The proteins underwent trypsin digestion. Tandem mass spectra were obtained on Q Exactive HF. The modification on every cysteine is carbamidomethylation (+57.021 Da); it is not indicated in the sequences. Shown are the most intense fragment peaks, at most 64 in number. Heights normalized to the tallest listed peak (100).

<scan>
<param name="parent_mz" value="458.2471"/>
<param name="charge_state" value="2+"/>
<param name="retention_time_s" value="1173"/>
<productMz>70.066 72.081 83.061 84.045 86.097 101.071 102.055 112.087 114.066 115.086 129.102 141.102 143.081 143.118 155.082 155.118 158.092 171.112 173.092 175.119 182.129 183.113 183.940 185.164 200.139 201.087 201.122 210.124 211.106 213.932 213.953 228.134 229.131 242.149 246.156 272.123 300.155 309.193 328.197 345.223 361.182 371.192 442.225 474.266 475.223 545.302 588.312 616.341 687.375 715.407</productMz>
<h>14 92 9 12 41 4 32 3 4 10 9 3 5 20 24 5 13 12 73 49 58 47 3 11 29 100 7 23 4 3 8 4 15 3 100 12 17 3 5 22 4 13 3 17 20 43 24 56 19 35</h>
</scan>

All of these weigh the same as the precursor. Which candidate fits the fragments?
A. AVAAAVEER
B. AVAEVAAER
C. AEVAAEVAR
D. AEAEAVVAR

C
Matched b and y ions: 3 for A, 5 for B, 11 for C and 6 for D.

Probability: 99%
Peak annotations:
| m/z | ion |
|---|---|
| 72.08 | V immonium |
| 84.05 | E-H2O immonium |
| 102.06 | E immonium |
| 112.09 | R-NH3 immonium |
| 115.09 | int. AA-CO |
| 143.08 | int. AA |
| 143.12 | int. VA-CO |
| 158.09 | y1-NH3 |
| 171.11 | int. VA |
| 173.09 | a2 |
| 175.12 | y1 |
| 201.09 | b2 |
| 229.13 | y2-NH3 |
| 242.15 | int. VAA |
| 246.16 | y2 |
| 272.12 | int. AAE |
| 300.16 | b3 |
| 328.20 | y3-NH3 |
| 345.22 | y3 |
| 371.19 | b4 |
| 442.23 | b5 |
| 474.27 | y4 |
| 545.30 | y5 |
| 616.34 | y6 |
| 715.41 | y7 |